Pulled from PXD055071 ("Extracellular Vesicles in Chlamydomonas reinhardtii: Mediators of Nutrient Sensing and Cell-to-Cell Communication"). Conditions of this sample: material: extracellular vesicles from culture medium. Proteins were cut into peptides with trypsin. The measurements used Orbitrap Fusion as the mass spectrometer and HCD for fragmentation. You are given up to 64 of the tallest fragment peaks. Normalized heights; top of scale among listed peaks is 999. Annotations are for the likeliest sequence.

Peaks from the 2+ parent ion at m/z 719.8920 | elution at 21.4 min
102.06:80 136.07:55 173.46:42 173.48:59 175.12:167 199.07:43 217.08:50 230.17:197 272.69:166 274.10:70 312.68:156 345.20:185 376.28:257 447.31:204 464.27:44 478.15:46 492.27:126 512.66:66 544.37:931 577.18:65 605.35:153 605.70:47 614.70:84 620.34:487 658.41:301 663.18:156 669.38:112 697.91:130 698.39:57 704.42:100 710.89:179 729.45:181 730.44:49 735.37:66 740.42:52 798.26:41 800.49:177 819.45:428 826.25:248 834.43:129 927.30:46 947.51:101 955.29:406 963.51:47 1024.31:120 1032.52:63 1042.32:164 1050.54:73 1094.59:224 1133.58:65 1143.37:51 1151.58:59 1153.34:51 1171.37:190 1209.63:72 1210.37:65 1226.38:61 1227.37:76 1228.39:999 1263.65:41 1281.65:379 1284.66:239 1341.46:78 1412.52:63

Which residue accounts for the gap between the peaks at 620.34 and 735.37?
A difference of 115.03 is observed; it matches aspartate (D), residue mass 115.03.

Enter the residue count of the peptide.
The peptide has 11 residues.

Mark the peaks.
175.12 y1+, 230.17 intact tag, 345.20 b1+, 464.27 a2+, 492.27 b2+, 605.35 b3+, 620.34 y6+, 704.42 b4+, 710.89 precursor-H2O++, 735.37 y7+, 819.45 b5+, 834.43 y8+, 947.51 y9+, 963.51 b7+, 1032.52 b8-H2O+, 1050.54 b8+, 1094.59 y10+, 1133.58 b9-H2O+, 1151.58 b9+

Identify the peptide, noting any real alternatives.
[+229.1629]-DFIVDSGSTIR
Probability: 99%
Runners-up: none

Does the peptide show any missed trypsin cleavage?
Zero.

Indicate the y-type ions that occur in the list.
y1, y6, y7, y8, y9 and y10.